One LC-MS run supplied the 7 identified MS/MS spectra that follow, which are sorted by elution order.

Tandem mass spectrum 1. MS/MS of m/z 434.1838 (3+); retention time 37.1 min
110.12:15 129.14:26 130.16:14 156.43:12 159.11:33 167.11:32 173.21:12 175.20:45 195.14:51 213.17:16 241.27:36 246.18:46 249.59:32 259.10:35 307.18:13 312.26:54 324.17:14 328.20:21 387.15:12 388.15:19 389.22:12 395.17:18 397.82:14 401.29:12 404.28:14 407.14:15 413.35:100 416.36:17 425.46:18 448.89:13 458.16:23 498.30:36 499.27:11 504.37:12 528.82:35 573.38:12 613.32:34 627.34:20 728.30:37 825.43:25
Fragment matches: 413.35: y(6)^2, 312.26: y(2), 175.20: y(1), 728.30: y(5), 498.30: y(3), 259.10: b(2)-17, 613.32: y(4), 159.11: immonium W, 249.59: y(3)^2, 825.43: y(6), 458.16: b(4)-18, 388.15: b(3)-17, 110.12: immonium H, 404.28: y(6)-18^2, 448.89: y(7)^2, 307.18: y(4)^2, 387.15: b(3)-18, 504.37: y(8)-18^2, 573.38: b(5), 499.27: y(3) isotope
ID: QM(+15.99)EAPDDWHR - 99%
Mass error: -0.5 ppm | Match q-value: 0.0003 | Neutral mass: 1299.530 Da

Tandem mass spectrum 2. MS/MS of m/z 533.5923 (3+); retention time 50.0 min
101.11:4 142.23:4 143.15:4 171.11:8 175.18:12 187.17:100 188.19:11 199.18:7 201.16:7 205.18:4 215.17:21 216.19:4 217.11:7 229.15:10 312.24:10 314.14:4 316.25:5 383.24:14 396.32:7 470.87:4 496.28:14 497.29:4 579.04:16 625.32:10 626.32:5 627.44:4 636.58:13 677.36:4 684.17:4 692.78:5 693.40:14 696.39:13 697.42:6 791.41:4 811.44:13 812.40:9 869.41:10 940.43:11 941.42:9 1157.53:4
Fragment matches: 187.17: a(2), 215.17: b(2), 579.04: y(10)^2, 496.28: y(4), 383.24: y(3), 811.44: y(7), 636.58: y(11)^2, 696.39: y(6), 175.18: y(1), 940.43: y(8), 312.24: y(2), 625.32: y(5), 812.40: y(7) isotope, 697.42: y(6) isotope, 626.32: y(5) isotope, 692.78: y(12)^2, 470.87: y(8)^2, 314.14: y(8)^3, 497.29: y(4) isotope
ID: TILDSEEDAELAHR - 99%
Mass error: -2.1 ppm | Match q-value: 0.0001 | Neutral mass: 1597.755 Da

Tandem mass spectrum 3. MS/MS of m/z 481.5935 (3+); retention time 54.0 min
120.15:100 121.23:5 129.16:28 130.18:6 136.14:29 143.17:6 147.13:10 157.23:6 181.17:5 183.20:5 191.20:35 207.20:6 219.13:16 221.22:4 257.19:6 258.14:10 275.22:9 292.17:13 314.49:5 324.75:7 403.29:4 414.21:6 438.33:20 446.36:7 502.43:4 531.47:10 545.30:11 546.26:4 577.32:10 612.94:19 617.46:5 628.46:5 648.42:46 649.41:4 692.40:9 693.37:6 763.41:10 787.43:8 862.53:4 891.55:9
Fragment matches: 120.15: immonium F, 648.42: y(5), 191.20: a(2), 136.14: immonium Y, 129.16: y(1)-18, 438.33: y(3), 612.94: y(10)^2, 219.13: b(2), 147.13: y(1), 763.41: y(6), 531.47: y(9)^2, 258.14: y(2)-17, 891.55: y(7), 275.22: y(2), 446.36: y(7)^2, 324.75: y(5)^2, 257.19: y(2)-18, 649.41: y(5) isotope
ID: FAYGIKDPIYQK - 99%
Mass error: -1.3 ppm | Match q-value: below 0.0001 | Neutral mass: 1441.759 Da

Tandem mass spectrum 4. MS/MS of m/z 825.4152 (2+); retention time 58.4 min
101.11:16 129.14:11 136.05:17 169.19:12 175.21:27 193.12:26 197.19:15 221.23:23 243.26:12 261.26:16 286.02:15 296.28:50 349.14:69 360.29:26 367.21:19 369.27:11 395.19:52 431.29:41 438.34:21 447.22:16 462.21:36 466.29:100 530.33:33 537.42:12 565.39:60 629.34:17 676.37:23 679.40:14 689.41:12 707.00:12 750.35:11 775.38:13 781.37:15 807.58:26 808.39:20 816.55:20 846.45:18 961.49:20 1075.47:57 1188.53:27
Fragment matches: 349.14: b(3), 1075.47: y(10), 462.21: b(4), 175.21: y(1), 1188.53: y(11), 360.29: y(3), 193.12: a(2), 676.37: y(6), 221.23: b(2), 816.55: p-18^2, 961.49: y(9), 846.45: y(8), 136.05: immonium Y, 447.22: y(4), 775.38: y(7), 689.41: b(6)
ID: GYQLLNDAVNDSGKR - 99%
Mass error: -0.6 ppm | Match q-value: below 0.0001 | Neutral mass: 1648.816 Da

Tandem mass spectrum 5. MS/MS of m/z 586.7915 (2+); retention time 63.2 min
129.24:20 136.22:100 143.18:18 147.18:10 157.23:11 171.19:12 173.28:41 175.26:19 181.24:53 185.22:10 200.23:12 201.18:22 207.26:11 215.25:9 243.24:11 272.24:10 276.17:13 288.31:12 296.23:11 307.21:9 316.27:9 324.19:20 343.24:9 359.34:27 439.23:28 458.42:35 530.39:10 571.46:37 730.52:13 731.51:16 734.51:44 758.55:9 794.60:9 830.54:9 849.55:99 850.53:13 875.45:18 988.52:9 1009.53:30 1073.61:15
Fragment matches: 849.55: y(7), 734.51: y(6), 571.46: y(5), 458.42: y(4), 1009.53: y(8), 439.23: b(3), 359.34: y(3), 324.19: b(2), 175.26: y(1), 850.53: y(7) isotope, 288.31: y(2), 296.23: a(2), 157.23: y(1)-18
ID: YC(+57.02)DYLVALR - 99%
Mass error: -1.0 ppm | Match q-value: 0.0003 | Neutral mass: 1171.568 Da

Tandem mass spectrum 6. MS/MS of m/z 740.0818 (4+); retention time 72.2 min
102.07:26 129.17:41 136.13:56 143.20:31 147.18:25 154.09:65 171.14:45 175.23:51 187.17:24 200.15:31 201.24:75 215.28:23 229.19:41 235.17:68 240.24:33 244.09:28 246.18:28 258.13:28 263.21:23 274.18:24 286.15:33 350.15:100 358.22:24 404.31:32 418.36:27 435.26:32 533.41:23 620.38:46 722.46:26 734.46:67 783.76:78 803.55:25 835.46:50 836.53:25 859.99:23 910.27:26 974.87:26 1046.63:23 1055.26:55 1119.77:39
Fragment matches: 350.15: b(3), 235.17: b(2), 734.46: y(6), 1055.26: y(17)^2, 175.23: y(1), 835.46: y(7), 620.38: y(5), 1119.77: y(18)^2, 404.31: y(3), 418.36: y(7)^2, 910.27: y(15)^2, 974.87: y(16)^2, 836.53: y(7) isotope, 803.55: y(13)^2, 859.99: y(14)^2, 533.41: y(4)
ID: SM(+15.99)DLEQEC(+57.02)ETLREELNETNSETKR - 99%
Mass error: -1.5 ppm | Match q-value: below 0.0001 | Neutral mass: 2956.298 Da

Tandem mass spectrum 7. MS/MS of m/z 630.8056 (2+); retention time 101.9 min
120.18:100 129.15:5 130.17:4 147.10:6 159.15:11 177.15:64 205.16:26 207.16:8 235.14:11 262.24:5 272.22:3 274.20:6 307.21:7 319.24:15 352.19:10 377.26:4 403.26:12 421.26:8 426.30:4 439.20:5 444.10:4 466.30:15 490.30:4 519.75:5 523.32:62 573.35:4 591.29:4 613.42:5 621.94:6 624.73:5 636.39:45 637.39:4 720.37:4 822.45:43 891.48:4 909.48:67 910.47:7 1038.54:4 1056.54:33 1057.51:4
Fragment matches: 120.18: immonium F, 909.48: y(8), 177.15: a(2), 523.32: y(5), 636.39: y(6), 822.45: y(7), 1056.54: y(9), 205.16: b(2), 319.24: y(3), 466.30: y(4), 159.15: immonium W, 352.19: b(3), 421.26: b(4)-18, 910.47: y(8) isotope, 621.94: p-18^2, 147.10: y(1), 439.20: b(4), 519.75: y(9)-18^2, 129.15: y(1)-18, 1057.51: y(9) isotope, 891.48: y(8)-18, 1038.54: y(9)-18, 637.39: y(6) isotope, 720.37: b(6)-18
ID: GFFSWLGFGDK - 99%
Mass error: -0.7 ppm | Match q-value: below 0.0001 | Neutral mass: 1259.597 Da

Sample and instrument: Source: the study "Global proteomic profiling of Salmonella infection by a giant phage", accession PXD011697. The protease used was trypsin. Mass spectrometer used: Orbitrap Fusion Lumos. Fragment tolerance: 0.5 m/z.